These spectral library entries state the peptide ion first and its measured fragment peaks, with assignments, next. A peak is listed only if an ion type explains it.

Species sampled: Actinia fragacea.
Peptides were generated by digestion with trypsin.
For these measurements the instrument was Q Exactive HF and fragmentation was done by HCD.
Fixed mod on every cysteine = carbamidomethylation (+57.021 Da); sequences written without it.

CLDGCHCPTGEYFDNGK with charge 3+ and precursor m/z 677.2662
- 1287.516  0.04 y11
- 1127.501  0.26 y10
- 1110.481  0.05 y10-NH3
- 1109.489  0.05 y10-H2O
- 1030.447  0.06 y9
- 929.400  0.15 y8
- 903.294  0.05 b7
- 878.838  0.12 y15 2+
- 872.376  0.03 y7
- 870.329  0.04 y15-NH3 2+
- 869.833  0.03 y15-H2O 2+
- 821.323  0.06 y14 2+
- 743.334  0.14 y6
- 743.258  0.07 b6
- 715.265  0.03 a6
- 712.800  0.03 y12 2+
- 580.273  0.14 y5
- 564.252  0.04 y10 2+
- 563.245  0.03 y5-NH3
- 515.150  0.05 int. GCHC
- 470.147  0.09 int. DGCH
- 452.151  0.04 b7 2+
- 433.204  0.13 y4
- 416.179  0.03 y4-NH3
- 389.149  0.07 b3
- 385.173  0.03 int. PTGE
- 355.119  0.03 int. GCH
- 318.178  0.19 y3
- 301.151  0.06 y3-NH3
- 298.097  0.07 int. CH
- 274.122  0.14 b2
- 246.128  1.00 a2
- 204.135  0.12 y2
- 199.108  0.03 int. PT
- 171.113  0.03 int. PT-CO
- 147.113  0.14 y1
- 136.076  0.23 Imm-Y
- 133.043  0.37 a1
- 130.087  0.07 y1-NH3
- 129.103  0.38 y1-H2O
- 120.081  0.09 Imm-F
- 110.072  0.15 Imm-H
- 101.108  0.03 Imm-K
Estimated probability: 99%

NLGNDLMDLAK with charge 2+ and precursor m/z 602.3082
- 976.475  0.40 y9
- 959.454  0.04 y9-NH3
- 919.460  0.06 y8
- 805.415  0.07 y7
- 690.386  0.10 y6
- 577.302  0.14 y5
- 475.186  0.03 int. DLMD
- 446.262  0.13 y4
- 431.196  0.02 int. MDLA
- 400.183  0.05 int. LGND
- 360.159  0.08 int. DLM
- 343.162  0.04 int. NDL
- 331.234  0.13 y3
- 287.099  0.09 int. GND
- 285.156  0.05 b3
- 268.130  0.03 b3-NH3
- 228.135  0.25 b2
- 218.150  0.10 y2
- 211.108  0.07 b2-NH3
- 201.124  0.12 y2-NH3
- 200.140  1.00 a2
- 147.113  0.16 y1
- 130.087  0.08 y1-NH3
- 129.103  0.37 y1-H2O
- 104.054  0.04 Imm-M
Estimated probability: 99%

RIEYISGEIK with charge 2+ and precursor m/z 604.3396
- 1061.562  0.18 b9
- 1044.535  0.03 b9-NH3
- 1033.568  0.14 a9
- 948.478  1.00 b8
- 920.485  0.25 a8
- 819.437  0.21 b7
- 809.439  0.02 y7
- 762.415  0.07 b6
- 675.383  0.14 b5
- 647.387  0.06 a5
- 595.827  0.07 p-NH3 2+
- 595.333  0.05 p-H2O 2+
- 562.299  0.10 b4
- 545.270  0.02 b4-NH3
- 533.294  0.06 y5
- 446.262  0.03 y4
- 401.217  0.03 b7-H2O 2+
- 399.235  0.07 b3
- 387.188  0.02 int. ISGE
- 372.706  0.04 b6-H2O 2+
- 293.113  0.15 int. EY
- 274.104  0.07 int. SGE
- 265.119  0.21 int. EY-CO
- 260.197  0.38 y2
- 258.145  0.02 y5-H2O 2+
- 243.134  0.03 int. IE
- 242.187  0.06 y2-H2O
- 215.139  0.03 int. IE-CO
- 201.124  0.04 int. IS
- 187.072  0.05 int. GE
- 147.113  0.63 y1
- 145.061  0.02 int. SG
- 136.076  0.50 Imm-Y
- 130.087  0.35 y1-NH3
- 129.103  0.49 y1-H2O
- 102.056  0.17 Imm-E
Estimated probability: 99%

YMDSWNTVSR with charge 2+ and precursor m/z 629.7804
- 1095.488  0.18 y9
- 964.448  1.00 y8
- 849.422  0.38 y7
- 762.388  0.19 y6
- 576.310  0.28 y5
- 559.284  0.03 y5-NH3
- 462.268  0.10 y4
- 410.138  0.07 b3
- 361.220  0.05 y3
- 295.111  0.12 b2
- 267.117  0.77 a2
- 262.151  0.09 y2
- 247.075  0.03 int. MD
- 216.098  0.14 int. NT
- 201.124  0.07 int. TV
- 187.108  0.04 int. VS
- 175.119  0.19 y1
- 173.129  0.06 int. TV-CO
- 169.098  0.03 int. VS-H2O
- 159.113  0.07 int. VS-CO
- 159.092  0.15 Imm-W
- 136.076  0.85 Imm-Y
- 104.053  0.07 Imm-M
Estimated probability: 99%